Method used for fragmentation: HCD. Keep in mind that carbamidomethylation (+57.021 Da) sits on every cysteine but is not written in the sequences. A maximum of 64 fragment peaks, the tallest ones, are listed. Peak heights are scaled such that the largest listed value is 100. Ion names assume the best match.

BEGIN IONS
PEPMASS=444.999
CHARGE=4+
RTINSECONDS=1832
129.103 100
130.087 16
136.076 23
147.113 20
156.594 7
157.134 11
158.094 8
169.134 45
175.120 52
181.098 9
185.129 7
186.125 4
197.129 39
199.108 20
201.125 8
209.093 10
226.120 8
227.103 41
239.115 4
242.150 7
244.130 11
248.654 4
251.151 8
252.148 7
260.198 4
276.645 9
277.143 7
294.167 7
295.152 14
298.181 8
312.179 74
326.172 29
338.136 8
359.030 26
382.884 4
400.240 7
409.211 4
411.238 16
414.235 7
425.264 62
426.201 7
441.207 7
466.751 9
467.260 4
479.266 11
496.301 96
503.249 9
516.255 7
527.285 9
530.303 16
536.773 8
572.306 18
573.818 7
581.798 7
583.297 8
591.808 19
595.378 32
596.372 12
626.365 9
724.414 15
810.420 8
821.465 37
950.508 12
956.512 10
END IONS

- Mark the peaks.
  175.120 y1 +R; 312.179 y2 +H; 156.594 y2^2; 425.264 y3 +I; 496.301 y4 +A; 248.654 y4^2; 595.378 y5 +V; 724.414 y6 +E; 821.465 y7 +P; 411.238 y7^2; 950.508 y8 +E; 573.818 y10^2 +PV; 382.884 y10^3; 244.130 b2 +KD; 414.235 b8^2; 956.512 b9 +E; 527.285 b10^2 +P; 591.808 b11^2 +E; 158.094 y1-NH3; 294.167 y2-H2O; 295.152 y2-NH3; 466.751 y8-H2O^2; 226.120 b2-H2O; 227.103 b2-NH3; 583.297 b11-NH3^2; 157.134 internal-AI-CO; 169.134 internal-PV-CO; 181.098 internal-TP-H2O; 185.129 internal-AI; 186.125 internal-GK; 197.129 internal-PV; 199.108 internal-TP; 251.151 internal-IH; 326.172 internal-PVE

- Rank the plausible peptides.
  {"KDTGKTPVEPEVAIHR": "firm"}

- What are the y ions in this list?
  y1, y2, y3, y4, y5, y6, y7, y8 and y10.

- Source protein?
  Small ribosomal subunit protein uS10 (RPS20, P60866), residues 4 to 19.

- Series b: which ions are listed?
  b2, b8, b9, b10 and b11.

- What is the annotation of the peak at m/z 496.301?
  mz=496.301; ion=y4; description=the last 4 residues (AIHR), charge 1+